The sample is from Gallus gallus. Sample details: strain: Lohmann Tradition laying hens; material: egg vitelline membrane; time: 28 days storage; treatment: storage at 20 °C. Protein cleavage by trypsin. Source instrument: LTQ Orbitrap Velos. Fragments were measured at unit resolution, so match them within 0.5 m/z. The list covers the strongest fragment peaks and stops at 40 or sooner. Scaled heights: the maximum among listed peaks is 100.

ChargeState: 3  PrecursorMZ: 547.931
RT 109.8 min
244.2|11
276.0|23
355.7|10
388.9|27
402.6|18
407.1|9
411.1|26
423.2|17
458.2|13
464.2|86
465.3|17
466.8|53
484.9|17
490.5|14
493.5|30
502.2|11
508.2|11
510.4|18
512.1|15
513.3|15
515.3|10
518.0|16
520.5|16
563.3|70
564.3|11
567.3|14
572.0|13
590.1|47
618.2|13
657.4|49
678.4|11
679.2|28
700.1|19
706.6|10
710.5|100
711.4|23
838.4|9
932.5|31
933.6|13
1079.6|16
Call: FSFQM[Oxidation]FQFVGYPK
Chance of being right: 0.99
Chemical formula: C81H108N16O19S
Order taken from the database: F1-Q4, P12-K13
Assigned peaks: 244.2 -> y2; 355.7 -> y6++; 402.6 -> b6++; 464.2 -> y4; 465.3 -> y4 13C; 466.8 -> b7++; 493.5 -> y8++; 510.4 -> b4; 563.3 -> y5; 564.3 -> y5 13C; 590.1 -> b9++; 618.2 -> b10++; 657.4 -> b5; 700.1 -> b11++; 710.5 -> y6; 711.4 -> y6 13C; 838.4 -> y7; 932.5 -> b7; 933.6 -> b7 13C; 1079.6 -> b8